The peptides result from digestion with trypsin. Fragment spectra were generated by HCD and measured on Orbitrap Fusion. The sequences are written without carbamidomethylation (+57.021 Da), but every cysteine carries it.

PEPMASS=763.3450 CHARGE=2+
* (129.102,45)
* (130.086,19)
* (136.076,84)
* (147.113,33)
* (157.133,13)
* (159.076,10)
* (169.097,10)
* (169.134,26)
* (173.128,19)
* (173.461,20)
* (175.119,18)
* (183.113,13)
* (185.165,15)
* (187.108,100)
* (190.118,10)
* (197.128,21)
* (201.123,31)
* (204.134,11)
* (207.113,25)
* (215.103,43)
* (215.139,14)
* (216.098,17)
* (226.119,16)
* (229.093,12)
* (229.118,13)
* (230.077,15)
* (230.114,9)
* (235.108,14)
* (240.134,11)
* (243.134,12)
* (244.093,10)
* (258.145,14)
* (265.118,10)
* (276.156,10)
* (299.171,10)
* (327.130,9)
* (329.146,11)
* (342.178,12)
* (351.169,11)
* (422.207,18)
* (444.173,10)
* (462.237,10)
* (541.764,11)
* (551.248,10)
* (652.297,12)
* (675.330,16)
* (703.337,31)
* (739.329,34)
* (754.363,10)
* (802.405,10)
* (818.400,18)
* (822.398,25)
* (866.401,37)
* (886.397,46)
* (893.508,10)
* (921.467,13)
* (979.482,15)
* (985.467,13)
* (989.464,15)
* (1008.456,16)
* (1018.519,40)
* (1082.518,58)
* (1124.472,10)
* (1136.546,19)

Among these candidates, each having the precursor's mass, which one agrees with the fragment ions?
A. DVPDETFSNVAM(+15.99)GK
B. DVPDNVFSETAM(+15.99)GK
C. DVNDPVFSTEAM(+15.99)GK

Best fit: C
Matched b and y ions per candidate: 5 for A, 9 for B and 14 for C.

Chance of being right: 0.99
Ions assigned:
* 147.113 = y1
* 204.134 = y2
* 351.169 = y3
* 422.207 = y4
* 551.248 = y5
* 652.297 = y6
* 739.329 = y7
* 886.397 = y8
* 985.467 = y9
* 1082.518 = y10
* 541.764 = y10²⁺
* 215.103 = b2
* 329.146 = b3
* 444.173 = b4
* 129.102 = y1-H2O
* 130.086 = y1-NH3
* 675.330 = y7-CH4SO
* 822.398 = y8-CH4SO
* 921.467 = y9-CH4SO
* 1018.519 = y10-CH4SO
* 187.108 = a2
* 327.130 = internal-NDP